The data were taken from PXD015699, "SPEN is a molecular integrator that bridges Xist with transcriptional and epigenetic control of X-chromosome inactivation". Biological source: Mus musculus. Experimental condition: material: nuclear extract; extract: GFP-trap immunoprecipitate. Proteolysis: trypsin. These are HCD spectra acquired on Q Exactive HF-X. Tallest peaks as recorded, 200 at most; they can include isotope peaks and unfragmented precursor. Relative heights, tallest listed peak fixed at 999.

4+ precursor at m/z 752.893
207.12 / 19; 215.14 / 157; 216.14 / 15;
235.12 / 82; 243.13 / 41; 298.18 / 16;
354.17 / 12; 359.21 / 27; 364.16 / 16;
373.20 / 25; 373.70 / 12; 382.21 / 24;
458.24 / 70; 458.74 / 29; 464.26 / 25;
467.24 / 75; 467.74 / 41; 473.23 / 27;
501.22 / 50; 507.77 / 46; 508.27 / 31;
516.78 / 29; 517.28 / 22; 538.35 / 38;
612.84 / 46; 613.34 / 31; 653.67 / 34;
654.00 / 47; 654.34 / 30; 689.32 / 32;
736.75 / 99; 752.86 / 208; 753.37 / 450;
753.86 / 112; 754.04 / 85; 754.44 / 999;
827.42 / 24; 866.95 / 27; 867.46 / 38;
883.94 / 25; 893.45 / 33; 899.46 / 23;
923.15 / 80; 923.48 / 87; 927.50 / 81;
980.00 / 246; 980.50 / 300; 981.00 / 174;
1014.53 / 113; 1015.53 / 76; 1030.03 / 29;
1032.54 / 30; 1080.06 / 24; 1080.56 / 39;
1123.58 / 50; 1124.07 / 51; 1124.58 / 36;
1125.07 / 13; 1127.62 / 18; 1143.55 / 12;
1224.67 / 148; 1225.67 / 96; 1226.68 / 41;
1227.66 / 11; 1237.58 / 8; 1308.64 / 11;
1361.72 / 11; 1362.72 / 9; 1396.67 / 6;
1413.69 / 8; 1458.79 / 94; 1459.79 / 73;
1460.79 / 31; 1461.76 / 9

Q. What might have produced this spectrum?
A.
* EIAKSPHSTVPEHHPHPISPYEHLLR [confident]

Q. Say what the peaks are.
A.
207.12: PH-CO internal
215.14: a2
216.14: a2 13C
235.12: PH internal
243.13: b2
298.18: TVP internal
364.16: PEH internal
373.20: b7-H2O^2+
373.70: b7-H2O^2+ 13C
382.21: b7^2+
464.26: y7^2+
467.24: b9-H2O^2+
467.74: b9-H2O^2+ 13C
501.22: PEHH internal
507.77: y8^2+
508.27: y8^2+ 13C
516.78: b10-H2O^2+
517.28: b10-H2O^2+ 13C
538.35: y4
612.84: y10^2+
613.34: y10^2+ 13C
653.67: y16^3+
654.00: y16^3+ 13C
654.34: y16^3+ 13C2
827.42: y21^3+
866.95: y14^2+
883.94: b16-H2O^2+
927.50: y7
980.00: y16^2+
980.50: y16^2+ 13C
981.00: y16^2+ 13C2
1014.53: y8
1015.53: y8 13C
1032.54: b10-H2O
1080.06: y18^2+
1080.56: y18^2+ 13C
1123.58: y19^2+
1124.07: y19^2+ 13C
1124.58: y19^2+ 13C2
1125.07: y19^2+ 13C3
1127.62: y9
1224.67: y10
1225.67: y10 13C
1226.68: y10 13C2
1361.72: y11
1362.72: y11 13C
1396.67: b13-NH3
1458.79: y12
1459.79: y12 13C
1460.79: y12 13C2

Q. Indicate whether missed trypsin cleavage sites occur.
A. After K4; 1 in total.

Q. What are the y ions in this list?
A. y4, y7, y8, y9, y10, y11, y12, y14, y16, y18, y19 and y21.

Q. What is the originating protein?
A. Nuclear receptor corepressor 2 (Ncor2, Q9WU42), residues 1561 to 1586.

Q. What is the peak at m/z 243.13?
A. What appears at m/z 243.13 is b2, namely the first 2 residues (EI), charge 1+.